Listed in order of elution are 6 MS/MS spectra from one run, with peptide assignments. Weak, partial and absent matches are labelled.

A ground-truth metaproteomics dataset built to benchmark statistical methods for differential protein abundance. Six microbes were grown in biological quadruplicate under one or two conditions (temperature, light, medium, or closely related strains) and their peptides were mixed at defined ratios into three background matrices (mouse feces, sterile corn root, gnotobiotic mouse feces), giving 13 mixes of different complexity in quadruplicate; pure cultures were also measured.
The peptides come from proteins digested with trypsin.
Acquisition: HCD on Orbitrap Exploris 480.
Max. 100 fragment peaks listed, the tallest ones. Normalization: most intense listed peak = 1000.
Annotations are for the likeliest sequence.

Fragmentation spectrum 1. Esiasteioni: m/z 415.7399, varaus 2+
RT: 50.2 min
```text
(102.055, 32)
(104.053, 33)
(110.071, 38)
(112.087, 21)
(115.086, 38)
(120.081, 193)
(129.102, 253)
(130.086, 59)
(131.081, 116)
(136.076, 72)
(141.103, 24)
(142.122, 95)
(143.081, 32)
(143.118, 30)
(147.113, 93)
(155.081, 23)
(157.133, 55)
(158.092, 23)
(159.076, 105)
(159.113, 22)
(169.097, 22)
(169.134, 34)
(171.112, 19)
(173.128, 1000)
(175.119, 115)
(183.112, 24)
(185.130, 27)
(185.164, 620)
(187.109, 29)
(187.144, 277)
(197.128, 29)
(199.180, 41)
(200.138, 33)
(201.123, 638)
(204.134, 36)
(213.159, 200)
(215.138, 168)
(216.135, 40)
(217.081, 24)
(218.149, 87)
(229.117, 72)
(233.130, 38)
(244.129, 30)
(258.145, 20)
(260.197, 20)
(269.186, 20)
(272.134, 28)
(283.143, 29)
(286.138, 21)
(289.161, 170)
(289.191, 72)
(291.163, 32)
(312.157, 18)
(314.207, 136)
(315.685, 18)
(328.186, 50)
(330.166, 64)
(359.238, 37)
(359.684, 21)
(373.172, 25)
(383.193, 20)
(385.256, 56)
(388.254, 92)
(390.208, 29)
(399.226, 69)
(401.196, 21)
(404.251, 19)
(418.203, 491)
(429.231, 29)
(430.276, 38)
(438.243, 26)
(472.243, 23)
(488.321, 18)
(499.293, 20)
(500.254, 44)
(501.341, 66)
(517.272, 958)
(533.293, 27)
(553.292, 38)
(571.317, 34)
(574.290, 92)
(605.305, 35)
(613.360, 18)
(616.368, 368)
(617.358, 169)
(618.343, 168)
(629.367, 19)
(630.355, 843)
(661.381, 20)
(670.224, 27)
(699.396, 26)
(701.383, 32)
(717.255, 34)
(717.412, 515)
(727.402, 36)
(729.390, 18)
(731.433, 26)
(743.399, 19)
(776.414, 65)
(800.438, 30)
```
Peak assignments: y1 +R at 175.119, y3 +GG at 289.161, y4 +E at 418.203, y5 +V at 517.272, y6 +I at 630.355, y6 2+ at 315.685, b2 +SL at 201.123, b3 +I at 314.207, y1-NH3 at 158.092, y3-NH3 at 272.134, b2-H2O at 183.112, a2 at 173.128, VE internal at 229.117, VEG internal at 286.138, IVEG internal at 399.226, E immonium at 102.055, R-NH3 immonium at 112.087
Peptide: SLIVEGGR
Probability: 70%
Likely interfering peptide: LVSAVDKELSKG [z=3] - y2 at 204.134, b2 at 213.159, y3 at 291.163, y4 at 404.251, y5 at 533.293, y7 at 776.414

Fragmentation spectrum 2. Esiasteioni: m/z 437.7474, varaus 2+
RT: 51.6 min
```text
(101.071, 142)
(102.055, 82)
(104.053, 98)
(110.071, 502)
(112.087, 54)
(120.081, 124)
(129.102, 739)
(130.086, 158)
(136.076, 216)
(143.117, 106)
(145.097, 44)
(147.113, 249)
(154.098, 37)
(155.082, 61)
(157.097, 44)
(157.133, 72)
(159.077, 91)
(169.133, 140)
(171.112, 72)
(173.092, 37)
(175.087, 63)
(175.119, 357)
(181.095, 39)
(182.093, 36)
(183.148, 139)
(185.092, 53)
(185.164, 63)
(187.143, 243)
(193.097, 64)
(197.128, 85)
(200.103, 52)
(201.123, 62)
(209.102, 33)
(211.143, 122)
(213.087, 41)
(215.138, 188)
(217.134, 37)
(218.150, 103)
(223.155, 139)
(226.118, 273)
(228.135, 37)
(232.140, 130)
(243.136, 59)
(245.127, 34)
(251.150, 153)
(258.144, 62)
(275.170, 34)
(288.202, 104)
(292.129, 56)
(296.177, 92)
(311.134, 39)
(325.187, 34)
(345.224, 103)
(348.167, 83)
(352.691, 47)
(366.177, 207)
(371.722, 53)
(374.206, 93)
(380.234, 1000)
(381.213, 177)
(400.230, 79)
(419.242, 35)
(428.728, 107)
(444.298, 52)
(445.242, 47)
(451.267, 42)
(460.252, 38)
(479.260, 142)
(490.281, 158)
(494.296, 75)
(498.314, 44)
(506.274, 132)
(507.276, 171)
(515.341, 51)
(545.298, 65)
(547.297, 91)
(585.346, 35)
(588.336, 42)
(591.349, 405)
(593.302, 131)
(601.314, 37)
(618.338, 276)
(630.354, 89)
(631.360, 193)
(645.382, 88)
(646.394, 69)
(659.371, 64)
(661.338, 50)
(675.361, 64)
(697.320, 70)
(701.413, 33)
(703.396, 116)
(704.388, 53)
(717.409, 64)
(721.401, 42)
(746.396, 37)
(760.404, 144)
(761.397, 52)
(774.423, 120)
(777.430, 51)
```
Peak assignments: y1 +R at 175.119, y3 +PF at 419.242, y4 +A at 490.281, y5 +G at 547.297, y6 +Q at 675.361, y7 +A at 746.396, Q immonium at 101.071, R-NH3 immonium at 112.087, F immonium at 120.081
Peptide: KAQGAPFR
Probability: 90%
Calculated monoisotopic mass: 873.4821 Da
Likely interfering peptide: HLDLNKPIYAK [z=3] - y1 at 147.113, y2 at 218.150, b2 at 251.150, b3 at 366.177, y3 at 381.213, b4 at 479.260, y4 at 494.296, y5 at 591.349, b5 at 593.302, b6 at 721.401

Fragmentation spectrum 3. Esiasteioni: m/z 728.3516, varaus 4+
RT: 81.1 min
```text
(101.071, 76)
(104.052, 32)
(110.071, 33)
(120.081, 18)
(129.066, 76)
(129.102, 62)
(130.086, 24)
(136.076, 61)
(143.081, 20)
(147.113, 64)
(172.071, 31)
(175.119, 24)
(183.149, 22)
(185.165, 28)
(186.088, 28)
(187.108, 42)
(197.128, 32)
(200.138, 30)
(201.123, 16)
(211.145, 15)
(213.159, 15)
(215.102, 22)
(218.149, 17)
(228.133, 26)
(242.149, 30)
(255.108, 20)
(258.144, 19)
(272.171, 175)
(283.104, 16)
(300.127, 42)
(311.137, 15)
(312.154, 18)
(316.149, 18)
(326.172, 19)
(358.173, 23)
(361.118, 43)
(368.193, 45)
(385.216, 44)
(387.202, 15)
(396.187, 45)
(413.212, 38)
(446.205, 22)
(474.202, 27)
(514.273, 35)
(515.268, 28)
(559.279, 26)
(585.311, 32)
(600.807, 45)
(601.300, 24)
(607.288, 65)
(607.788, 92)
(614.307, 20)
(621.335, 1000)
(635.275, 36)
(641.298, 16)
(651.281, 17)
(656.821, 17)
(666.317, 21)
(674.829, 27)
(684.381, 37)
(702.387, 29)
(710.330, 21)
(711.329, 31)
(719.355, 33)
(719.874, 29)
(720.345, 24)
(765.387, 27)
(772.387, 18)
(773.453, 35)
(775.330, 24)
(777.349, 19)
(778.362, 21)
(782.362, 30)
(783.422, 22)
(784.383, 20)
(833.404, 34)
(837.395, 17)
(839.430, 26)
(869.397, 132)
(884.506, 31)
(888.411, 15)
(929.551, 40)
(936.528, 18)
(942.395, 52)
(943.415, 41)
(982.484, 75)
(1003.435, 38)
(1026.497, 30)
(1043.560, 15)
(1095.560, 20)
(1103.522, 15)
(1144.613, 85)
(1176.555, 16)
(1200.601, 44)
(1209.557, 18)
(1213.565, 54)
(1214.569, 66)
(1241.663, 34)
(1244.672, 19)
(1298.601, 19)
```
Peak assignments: y1 +K at 147.113, y6 at 702.387, y7 +H at 839.430, y10 +PTY at 1200.601, y10 2+ at 600.807, y19 3+ at 784.383, y20 3+ +F at 833.404, b2 +GA at 129.066, b3 +G at 186.088, b4 +N at 300.127, b5 +I at 413.212, b9 at 1026.497, y1-H2O at 129.102, y1-NH3 at 130.086, y2-NH3 at 258.144, b4-NH3 at 283.104, b5-NH3 at 396.187, a2 at 101.071, H immonium at 110.071, F immonium at 120.081, Y immonium at 136.076
Peptide: GAGNIFYFRPGHETYPTYHDVNVQK
Probability: 90%
Calculated monoisotopic mass: 2909.3885 Da
Likely interfering peptide: DVPPYTVVAGNPAR [z=2] - y1 at 175.119, b2 at 215.102, b3 at 312.154, y5 at 514.273, y6 at 585.311, y7 at 684.381, b7 at 772.387, y11 at 1144.613, y12 at 1241.663

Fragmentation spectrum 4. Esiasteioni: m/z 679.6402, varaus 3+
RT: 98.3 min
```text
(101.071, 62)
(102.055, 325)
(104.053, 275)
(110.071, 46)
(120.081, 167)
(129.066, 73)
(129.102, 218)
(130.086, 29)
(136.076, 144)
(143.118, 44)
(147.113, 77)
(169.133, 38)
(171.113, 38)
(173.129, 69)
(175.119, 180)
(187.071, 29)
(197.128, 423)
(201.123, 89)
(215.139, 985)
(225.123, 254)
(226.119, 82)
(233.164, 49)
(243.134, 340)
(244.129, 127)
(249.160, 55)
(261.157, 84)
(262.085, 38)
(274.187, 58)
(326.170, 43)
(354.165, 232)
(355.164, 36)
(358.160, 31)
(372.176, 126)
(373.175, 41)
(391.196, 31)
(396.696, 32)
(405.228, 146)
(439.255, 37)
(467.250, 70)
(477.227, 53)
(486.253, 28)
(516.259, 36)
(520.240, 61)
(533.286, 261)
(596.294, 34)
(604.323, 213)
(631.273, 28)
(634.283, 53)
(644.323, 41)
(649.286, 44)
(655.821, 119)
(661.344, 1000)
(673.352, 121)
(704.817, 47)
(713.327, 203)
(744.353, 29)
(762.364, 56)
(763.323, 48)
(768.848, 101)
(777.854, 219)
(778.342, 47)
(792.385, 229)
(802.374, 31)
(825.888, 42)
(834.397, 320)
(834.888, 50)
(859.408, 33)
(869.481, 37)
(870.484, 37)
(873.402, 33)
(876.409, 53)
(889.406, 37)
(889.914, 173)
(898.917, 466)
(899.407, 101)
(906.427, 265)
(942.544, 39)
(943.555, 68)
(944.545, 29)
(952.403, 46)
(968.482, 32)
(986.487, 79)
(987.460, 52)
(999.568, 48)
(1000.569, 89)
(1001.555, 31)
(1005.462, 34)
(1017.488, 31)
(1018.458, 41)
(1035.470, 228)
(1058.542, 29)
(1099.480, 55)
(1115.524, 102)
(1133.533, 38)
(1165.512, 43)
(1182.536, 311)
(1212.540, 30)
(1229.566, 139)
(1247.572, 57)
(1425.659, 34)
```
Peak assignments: none
Peptide: no confident match
Seems to contain ions of: EIELEDKFENMGAQMVR [z=3] - y1 at 175.119, b2 at 243.134, y2 at 274.187, b3 at 372.176, y3 at 405.228, y4 at 533.286, y5 at 604.323, y6 at 661.344, y7 at 792.385, y8 at 906.427, y9 at 1035.470, b9 at 1133.533, y10 at 1182.536, b10 at 1247.572, y12 at 1425.659

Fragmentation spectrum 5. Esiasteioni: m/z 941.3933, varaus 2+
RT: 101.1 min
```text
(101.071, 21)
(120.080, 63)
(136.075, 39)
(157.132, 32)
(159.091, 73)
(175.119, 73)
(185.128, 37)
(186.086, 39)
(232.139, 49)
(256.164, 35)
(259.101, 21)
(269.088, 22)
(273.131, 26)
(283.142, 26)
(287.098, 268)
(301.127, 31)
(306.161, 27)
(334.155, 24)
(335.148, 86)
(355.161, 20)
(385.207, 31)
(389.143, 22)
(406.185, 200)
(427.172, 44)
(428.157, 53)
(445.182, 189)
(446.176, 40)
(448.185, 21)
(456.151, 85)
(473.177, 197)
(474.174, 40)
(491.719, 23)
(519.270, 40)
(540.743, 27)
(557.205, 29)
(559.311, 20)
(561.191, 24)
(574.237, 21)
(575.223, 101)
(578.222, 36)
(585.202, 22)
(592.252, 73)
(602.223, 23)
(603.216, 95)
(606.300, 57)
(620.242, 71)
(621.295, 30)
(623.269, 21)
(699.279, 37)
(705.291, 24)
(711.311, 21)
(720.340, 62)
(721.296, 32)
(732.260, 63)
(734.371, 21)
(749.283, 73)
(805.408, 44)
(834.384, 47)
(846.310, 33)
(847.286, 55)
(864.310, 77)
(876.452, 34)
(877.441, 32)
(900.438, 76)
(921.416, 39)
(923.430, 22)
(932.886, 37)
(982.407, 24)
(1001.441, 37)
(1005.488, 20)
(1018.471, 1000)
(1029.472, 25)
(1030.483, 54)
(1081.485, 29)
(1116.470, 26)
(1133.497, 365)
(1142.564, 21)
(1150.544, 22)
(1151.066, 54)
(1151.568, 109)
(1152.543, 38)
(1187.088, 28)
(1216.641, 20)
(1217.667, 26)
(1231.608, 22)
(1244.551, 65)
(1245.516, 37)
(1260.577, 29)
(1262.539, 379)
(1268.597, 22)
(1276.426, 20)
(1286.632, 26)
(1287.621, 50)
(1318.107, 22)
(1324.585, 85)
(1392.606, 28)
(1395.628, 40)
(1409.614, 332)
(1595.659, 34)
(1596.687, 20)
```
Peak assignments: none
Peptide: unassigned

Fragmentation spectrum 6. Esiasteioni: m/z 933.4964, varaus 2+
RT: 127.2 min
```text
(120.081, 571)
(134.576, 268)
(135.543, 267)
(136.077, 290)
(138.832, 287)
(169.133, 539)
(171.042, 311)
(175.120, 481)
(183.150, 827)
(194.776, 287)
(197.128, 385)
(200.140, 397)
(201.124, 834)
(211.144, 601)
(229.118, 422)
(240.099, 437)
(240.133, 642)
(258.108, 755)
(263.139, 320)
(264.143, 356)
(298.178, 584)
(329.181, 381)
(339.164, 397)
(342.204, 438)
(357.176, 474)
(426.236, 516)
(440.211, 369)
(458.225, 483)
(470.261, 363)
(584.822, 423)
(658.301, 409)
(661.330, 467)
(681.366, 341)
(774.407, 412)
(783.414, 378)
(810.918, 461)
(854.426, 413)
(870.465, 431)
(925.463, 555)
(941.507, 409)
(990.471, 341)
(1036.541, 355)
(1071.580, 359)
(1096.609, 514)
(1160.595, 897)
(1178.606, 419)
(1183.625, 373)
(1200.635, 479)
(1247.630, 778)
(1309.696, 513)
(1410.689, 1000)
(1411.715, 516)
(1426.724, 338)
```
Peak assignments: none
Peptide: no peptide assigned